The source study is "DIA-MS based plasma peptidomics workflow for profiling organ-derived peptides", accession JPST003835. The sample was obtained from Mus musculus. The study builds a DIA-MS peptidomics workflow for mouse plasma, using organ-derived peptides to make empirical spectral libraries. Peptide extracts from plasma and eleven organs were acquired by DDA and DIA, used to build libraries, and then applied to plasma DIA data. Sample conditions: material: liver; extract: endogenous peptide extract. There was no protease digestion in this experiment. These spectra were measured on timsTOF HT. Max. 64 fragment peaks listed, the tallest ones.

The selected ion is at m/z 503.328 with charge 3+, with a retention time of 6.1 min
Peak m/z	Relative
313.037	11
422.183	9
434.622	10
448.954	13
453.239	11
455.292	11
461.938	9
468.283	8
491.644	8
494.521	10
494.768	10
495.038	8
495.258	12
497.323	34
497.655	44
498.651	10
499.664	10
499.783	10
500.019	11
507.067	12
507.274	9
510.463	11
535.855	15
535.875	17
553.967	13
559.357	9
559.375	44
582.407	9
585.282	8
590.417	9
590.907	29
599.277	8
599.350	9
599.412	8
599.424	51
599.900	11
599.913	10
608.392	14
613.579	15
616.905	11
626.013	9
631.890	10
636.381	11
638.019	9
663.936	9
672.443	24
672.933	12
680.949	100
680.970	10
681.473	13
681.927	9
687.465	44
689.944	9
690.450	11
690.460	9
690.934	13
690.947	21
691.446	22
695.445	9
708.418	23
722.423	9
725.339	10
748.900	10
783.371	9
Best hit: FYLRKIKARKGK
Probability: 0.90
Runners-up: none in contention
Molecular formula: C71H122N22O14
Calculated mass: 1506.9511 Da
Protein match: Small ribosomal subunit protein eS8 (Rps8, P62242)
Order not shown by the fragments: L3-K5, A8-K12
Interpreted peaks: [(680.949, "y11^2"), (559.375, "y5"), (497.655, "prec-NH3^3"), (687.465, "y6"), (497.323, "prec-H2O^3"), (590.907, "y10-NH3^2"), (672.443, "y11-NH3^2"), (708.418, "b5"), (599.913, "y10^2+i"), (599.412, "y10^2")]